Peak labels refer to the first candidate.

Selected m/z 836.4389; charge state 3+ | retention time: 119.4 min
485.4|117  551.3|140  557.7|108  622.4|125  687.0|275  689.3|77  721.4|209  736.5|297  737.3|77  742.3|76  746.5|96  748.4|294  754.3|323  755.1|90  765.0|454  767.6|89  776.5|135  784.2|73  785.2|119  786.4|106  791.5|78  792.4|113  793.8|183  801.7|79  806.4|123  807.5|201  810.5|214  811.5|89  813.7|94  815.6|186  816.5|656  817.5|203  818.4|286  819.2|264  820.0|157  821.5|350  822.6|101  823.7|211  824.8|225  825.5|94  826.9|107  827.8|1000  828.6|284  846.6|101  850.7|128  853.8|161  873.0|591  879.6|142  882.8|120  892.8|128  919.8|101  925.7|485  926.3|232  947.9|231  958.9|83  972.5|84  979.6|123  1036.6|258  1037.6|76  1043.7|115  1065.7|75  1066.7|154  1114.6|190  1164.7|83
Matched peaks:
  622.4 b10++
  687.0 b11++
  736.5 b12++
  765.0 b13++
  816.5 y5+
  817.5 y5+ isotope
  846.6 b14++
  972.5 b7+
  979.6 y6+
  1036.6 y7+
  1037.6 y7+ isotope
  1043.7 b8+
  1066.7 b18++
  1114.6 b9+
Rank 1: (+229.16)-DVDDGLQAAEEVGYPVMIK(+229.16) (confidence 0.90)
Monoisotopic mass: 2506.3031 Da
Explained intensity: 25%
Source protein: Acetyl-CoA carboxylase 1 (ACACA, Q13085)
Residues: 293-311
Species: Homo sapiens

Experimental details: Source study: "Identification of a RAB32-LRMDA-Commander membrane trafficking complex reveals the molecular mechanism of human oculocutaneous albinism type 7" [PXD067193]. The origin of the sample is Homo sapiens. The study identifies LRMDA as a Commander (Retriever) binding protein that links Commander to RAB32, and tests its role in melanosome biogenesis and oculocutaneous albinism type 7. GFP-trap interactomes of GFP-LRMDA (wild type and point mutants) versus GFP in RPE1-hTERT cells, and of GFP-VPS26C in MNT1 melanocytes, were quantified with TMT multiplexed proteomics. Recorded for this sample: material: GFP-trap pulldown from cultured cells; treatment: GFP-trap pull-down; method: TMT 10plex, high-pH fractionated, SPS-MS3, Proteome Discoverer result file. The protein sample was treated with trypsin for digestion. Fragment ions were generated by CID. Fragment tolerance: 0.5 m/z.